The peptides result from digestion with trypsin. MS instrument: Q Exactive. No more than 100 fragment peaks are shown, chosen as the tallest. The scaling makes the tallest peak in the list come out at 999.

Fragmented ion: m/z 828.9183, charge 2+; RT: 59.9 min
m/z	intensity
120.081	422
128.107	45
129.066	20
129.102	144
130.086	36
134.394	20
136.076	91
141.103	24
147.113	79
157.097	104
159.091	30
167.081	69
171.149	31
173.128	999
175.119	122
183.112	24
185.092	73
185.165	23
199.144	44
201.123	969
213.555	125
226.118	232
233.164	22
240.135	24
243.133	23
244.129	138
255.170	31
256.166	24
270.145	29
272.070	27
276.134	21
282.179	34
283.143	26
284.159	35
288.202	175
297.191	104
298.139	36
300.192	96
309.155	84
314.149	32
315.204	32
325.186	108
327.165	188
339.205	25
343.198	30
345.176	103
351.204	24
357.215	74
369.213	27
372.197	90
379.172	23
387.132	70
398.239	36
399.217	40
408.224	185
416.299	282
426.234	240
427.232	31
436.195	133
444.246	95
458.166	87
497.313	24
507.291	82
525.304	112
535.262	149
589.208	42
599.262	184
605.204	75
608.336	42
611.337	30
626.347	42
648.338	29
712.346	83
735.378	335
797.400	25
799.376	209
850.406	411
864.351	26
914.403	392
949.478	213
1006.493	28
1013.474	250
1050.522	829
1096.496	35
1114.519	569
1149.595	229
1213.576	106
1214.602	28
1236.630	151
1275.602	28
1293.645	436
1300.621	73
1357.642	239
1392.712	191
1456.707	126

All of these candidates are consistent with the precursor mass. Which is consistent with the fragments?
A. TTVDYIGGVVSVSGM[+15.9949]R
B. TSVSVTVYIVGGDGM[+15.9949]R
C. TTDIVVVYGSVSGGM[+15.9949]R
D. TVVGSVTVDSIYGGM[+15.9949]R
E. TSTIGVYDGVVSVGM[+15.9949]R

The answer is D, TVVGSVTVDSIYGGM[+15.9949]R.

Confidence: 99%
Assignments: 175.119 = y1+ | 379.172 = y3+ | 436.195 = y4+ | 599.262 = y5+ | 712.346 = y6+ | 799.376 = y7+ | 914.403 = y8+ | 1013.474 = y9+ | 1114.519 = y10+ | 1213.576 = y11+ | 1300.621 = y12+ | 1357.642 = y13+ | 1456.707 = y14+ | 201.123 = b2+ | 300.192 = b3+ | 357.215 = b4+ | 444.246 = b5+ | 372.197 = y4-CH4SO+ | 535.262 = y5-CH4SO+ | 735.378 = y7-CH4SO+ | 850.406 = y8-CH4SO+ | 949.478 = y9-CH4SO+ | 1050.522 = y10-CH4SO+ | 1096.496 = y10-H2O+ | 1149.595 = y11-CH4SO+ | 1236.630 = y12-CH4SO+ | 1293.645 = y13-CH4SO+ | 1392.712 = y14-CH4SO+ | 183.112 = b2-H2O+ | 282.179 = b3-H2O+ | 339.205 = b4-H2O+ | 426.234 = b5-H2O+ | 525.304 = b6-H2O+ | 626.347 = b7-H2O+ | 173.128 = a2+ | 129.102 = internal VG-CO | 157.097 = internal VG | 171.149 = internal VV-CO | 199.144 = internal VV | 226.118 = internal VGS-H2O | 244.129 = internal VGS | 256.166 = internal VVG | 343.198 = internal VVGS | 345.176 = internal GSVT | 136.076 = immonium Y